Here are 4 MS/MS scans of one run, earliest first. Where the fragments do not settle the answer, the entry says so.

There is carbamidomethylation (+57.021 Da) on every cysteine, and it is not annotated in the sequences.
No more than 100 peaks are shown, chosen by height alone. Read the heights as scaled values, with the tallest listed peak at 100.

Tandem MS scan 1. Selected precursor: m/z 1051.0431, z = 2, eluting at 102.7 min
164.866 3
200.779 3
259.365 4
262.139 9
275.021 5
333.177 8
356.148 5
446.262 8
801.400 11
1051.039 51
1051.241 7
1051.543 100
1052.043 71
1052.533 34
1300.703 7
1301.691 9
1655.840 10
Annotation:
- y2, 262.139
- y3, 333.177
- internal-PEE, 356.148
- y4, 446.262
- y7, 801.400
- parent++, 1051.039
- parent++ iso1, 1051.543
- parent++ iso2, 1052.043
- b11, 1300.703
- b14, 1655.840
Ranked matches:
1. YLIQELGREPTPEEIADK: 60%
Precursor neutral mass: 2100.072 Da

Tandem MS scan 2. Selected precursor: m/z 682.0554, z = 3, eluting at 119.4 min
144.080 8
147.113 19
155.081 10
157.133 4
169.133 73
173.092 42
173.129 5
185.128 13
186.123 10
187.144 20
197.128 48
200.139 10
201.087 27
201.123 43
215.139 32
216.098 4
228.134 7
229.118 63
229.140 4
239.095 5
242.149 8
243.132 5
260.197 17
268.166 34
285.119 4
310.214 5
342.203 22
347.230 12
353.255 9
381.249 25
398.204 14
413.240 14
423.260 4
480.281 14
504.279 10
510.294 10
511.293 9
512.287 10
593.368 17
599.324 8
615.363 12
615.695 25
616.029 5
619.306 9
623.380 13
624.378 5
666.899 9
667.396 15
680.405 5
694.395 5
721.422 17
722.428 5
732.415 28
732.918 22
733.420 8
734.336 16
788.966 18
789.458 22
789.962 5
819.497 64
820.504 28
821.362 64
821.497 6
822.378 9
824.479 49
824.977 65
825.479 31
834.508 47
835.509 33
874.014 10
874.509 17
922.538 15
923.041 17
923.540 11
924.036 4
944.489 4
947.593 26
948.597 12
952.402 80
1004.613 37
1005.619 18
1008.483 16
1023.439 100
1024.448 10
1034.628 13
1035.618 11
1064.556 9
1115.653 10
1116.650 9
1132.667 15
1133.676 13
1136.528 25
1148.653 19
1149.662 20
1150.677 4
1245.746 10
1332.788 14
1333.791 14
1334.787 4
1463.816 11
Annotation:
- y1, 147.113
- a2, 173.092
- b2, 201.087
- y2, 260.197
- internal-PVA, 268.166
- internal-PVL, 310.214
- y3, 347.230
- internal-PVAL, 381.249
- y4, 510.294
- internal-PVALM, 512.287
- internal-PVALMS, 599.324
- y17+++, 615.363
- y17+++ iso1, 615.695
- y17+++ iso2, 616.029
- y5, 623.380
- y5 iso1, 624.378
- y12++, 666.899
- y12++ iso1, 667.396
- y13++, 732.415
- y13++ iso1, 732.918
- y13++ iso2, 733.420
- y14++, 788.966
- y7, 819.497
- y7 iso1, 820.504
- y15++, 824.479
- y15++ iso1, 824.977
- y15++ iso2, 825.479
- y16++, 874.014
- y16++ iso1, 874.509
- y17++, 922.538
- y17++ iso1, 923.041
- y17++ iso2, 923.540
- y17++ iso3, 924.036
- y8, 947.593
- y8 iso1, 948.597
- y9, 1004.613
- y9 iso1, 1005.619
- y10-NH3, 1115.653
- y10-NH3 iso1, 1116.650
- y10, 1132.667
- y10 iso1, 1133.676
- y11, 1245.746
- y12, 1332.788
- y12 iso1, 1333.791
- y12 iso2, 1334.787
- y13, 1463.816
Ranked matches:
1. AEPVALMSLQGKPVLYSLK: 99%
Organism: Bdellovibrio bacteriovorus
Precursor neutral mass: 2043.144 Da
Residues the ladder does not order: A1-E2, P13-V14
Another precursor seems to contribute: LTNSIIQLGYLK, charge 2, m/z 681.90; its peaks: b2 215.139, y3 423.260, y4 480.281, y5 593.368, y6 721.422, y7 834.508, y9 1034.628

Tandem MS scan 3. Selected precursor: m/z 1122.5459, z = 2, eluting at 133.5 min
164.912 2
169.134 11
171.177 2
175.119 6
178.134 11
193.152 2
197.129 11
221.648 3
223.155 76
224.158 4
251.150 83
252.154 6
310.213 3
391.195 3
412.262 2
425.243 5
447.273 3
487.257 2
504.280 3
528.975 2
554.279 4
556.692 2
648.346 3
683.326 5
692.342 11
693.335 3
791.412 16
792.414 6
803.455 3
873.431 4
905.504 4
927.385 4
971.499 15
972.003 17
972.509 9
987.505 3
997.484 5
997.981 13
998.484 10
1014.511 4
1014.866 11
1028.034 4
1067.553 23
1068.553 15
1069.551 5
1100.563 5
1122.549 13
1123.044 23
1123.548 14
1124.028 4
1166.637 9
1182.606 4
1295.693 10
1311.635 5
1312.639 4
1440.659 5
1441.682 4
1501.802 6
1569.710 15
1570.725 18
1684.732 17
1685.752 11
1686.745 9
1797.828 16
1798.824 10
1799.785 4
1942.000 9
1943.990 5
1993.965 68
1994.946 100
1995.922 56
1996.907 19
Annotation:
- internal-PV-CO, 169.134
- y1, 175.119
- internal-PV, 197.129
- a2, 223.155
- a2 iso1, 224.158
- b2, 251.150
- b2 iso1, 252.154
- internal-LPV, 310.213
- y3, 391.195
- internal-PVLD, 425.243
- b4, 447.273
- y4-NH3, 487.257
- y4, 504.280
- internal-PVLDE, 554.279
- internal-PVLDEE, 683.326
- y6, 692.342
- y7, 791.412
- y7 iso1, 792.414
- y17++, 997.484
- y9, 1067.553
- y9 iso1, 1068.553
- y9 iso2, 1069.551
- parent++, 1122.549
- parent++ iso1, 1123.044
- parent++ iso2, 1123.548
- y10, 1182.606
- y11, 1311.635
- y11 iso1, 1312.639
- y12, 1440.659
- y13, 1569.710
- y13 iso1, 1570.725
- y14, 1684.732
- y15, 1797.828
- y15 iso1, 1798.824
- y17, 1993.965
Ranked matches:
1. HLPVLDEEEDYIVGMLSER: 99%
Organism: Bdellovibrio bacteriovorus
Precursor neutral mass: 2243.077 Da
Residues the ladder does not order: H1-L2, P3-V4, Y11-I12, G14-M15, S17-E18

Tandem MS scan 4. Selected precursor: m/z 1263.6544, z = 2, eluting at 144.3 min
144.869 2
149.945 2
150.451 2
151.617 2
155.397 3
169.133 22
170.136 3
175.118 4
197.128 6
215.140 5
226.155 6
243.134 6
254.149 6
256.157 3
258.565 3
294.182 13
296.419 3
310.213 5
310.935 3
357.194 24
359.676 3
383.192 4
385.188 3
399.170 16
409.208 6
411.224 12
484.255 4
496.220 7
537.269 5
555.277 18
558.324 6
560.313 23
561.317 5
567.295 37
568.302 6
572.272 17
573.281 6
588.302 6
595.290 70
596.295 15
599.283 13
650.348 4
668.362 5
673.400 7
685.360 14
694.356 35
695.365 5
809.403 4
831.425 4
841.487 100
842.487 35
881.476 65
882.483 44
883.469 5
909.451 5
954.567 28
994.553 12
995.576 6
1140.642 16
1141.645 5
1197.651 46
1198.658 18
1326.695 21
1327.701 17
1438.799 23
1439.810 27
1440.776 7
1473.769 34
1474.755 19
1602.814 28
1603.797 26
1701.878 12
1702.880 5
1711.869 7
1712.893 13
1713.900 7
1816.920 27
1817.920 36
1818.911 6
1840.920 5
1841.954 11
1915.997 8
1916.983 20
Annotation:
- b3-H2O, 254.149
- y2, 294.182
- internal-LPV, 310.213
- b4-H2O, 383.192
- y3, 409.208
- b6-H2O, 555.277
- internal-PFSLL, 558.324
- y4, 572.272
- internal-PVLYD, 588.302
- b7-H2O, 668.362
- y5, 685.360
- y7, 881.476
- y7 iso1, 882.483
- y8, 994.553
- y12, 1438.799
- y12 iso1, 1439.810
- y16, 1840.920
- b18, 1841.954
Ranked matches:
1. GTIEATLEGSEPFSLLPVLYDFK: 90%
Organism: Bdellovibrio bacteriovorus
Precursor neutral mass: 2525.294 Da
Residues the ladder does not order: G1-L7, E8-E11, P12-L15, P17-V18, F22-K23

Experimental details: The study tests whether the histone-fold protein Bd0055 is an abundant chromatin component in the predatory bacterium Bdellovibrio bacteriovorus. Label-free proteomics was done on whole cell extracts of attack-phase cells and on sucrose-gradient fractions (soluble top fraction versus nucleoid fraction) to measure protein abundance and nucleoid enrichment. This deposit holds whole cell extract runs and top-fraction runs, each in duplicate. Recorded for this sample: organism: Bdellovibrio bacteriovorus; material: cells; extract: whole cell extract; method: Q Exactive, HCD, 120 min gradient. Digestion of the proteins employed trypsin. Fragmentation: HCD.